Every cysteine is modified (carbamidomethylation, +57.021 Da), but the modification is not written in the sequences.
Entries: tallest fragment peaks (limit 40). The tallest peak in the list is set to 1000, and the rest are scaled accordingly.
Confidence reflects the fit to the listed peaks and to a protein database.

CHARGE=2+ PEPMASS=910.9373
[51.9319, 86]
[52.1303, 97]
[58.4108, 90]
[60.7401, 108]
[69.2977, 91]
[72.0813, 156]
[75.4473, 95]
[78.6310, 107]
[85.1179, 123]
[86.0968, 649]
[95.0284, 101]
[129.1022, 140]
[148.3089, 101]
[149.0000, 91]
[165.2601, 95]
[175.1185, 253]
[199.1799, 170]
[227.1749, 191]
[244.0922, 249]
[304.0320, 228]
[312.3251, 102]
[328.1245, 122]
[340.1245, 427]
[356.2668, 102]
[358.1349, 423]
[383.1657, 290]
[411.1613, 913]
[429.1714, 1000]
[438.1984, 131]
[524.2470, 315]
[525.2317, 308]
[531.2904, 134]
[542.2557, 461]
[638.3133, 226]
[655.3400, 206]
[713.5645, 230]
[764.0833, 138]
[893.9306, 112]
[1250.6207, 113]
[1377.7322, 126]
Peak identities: {"175.1185": "y1 +R", "531.2904": "y4 +QLD", "244.0922": "b2 +EN", "358.1349": "b3 +N", "429.1714": "b4 +A", "542.2557": "b5 +I", "655.3400": "b6 +I", "340.1245": "b3-H2O", "411.1613": "b4-H2O", "524.2470": "b5-H2O", "525.2317": "b5-NH3", "638.3133": "b6-NH3", "199.1799": "II-CO internal", "227.1749": "II internal", "86.0968": "imm L/I"}
Potential peptides: {"ENNAIIIDEYDQLDR": 0.99}
Mods: none
Theoretical neutral mass: 1819.8588 Da
Precursor error: +0.7 ppm
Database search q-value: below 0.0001
Protein match: Capsular associated protein (CNAG_07554, J9VN83)
Protein positions: 119-133
Observed mass: 1819.860 Da
Order not shown by the fragments: E1-N2, I7-D11, Q12-D14

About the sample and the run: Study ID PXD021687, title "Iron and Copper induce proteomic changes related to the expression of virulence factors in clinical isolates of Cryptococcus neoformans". Sample from Cryptococcus neoformans VNI. Sample details: strain: clinical isolate 2807 (VNI); material: cytoplasmic protein extract of yeast cells; medium: minimal medium. Protein digestion was performed with trypsin. The mass spectrometer was Q Exactive HF.